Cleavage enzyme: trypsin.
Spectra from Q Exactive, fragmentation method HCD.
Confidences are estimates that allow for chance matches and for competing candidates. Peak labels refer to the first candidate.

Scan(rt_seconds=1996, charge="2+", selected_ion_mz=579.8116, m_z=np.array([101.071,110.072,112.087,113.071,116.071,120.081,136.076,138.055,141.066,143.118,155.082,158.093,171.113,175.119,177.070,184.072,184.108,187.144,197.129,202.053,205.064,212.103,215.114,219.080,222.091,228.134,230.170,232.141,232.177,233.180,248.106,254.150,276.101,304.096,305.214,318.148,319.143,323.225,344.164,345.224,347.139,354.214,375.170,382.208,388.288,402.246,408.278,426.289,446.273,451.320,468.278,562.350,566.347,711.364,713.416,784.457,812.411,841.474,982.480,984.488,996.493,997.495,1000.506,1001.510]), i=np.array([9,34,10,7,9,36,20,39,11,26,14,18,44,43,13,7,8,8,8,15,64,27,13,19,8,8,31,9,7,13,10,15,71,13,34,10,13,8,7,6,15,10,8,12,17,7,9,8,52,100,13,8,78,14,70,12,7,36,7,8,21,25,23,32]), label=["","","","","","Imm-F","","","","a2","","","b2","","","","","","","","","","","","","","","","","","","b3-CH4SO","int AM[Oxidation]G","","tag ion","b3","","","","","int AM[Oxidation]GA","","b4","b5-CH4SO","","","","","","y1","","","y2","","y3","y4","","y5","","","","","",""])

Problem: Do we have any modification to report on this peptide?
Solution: Yes. To report: oxidation on M3 and a TMTpro tag on K8.

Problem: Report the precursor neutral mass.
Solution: Using (m/z − 1.00728) × 2, the mass is 1157.609 Da.

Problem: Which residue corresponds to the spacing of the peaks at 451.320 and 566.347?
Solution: Gap 115.027: aspartate (D), residue mass 115.027.

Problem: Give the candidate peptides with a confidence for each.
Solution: VAM[Oxidation]GAFDK[TMTpro]
Reliability: confident, 99%

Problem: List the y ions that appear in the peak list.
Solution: y1, y2, y3, y4 and y5.

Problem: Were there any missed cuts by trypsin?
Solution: No site was missed.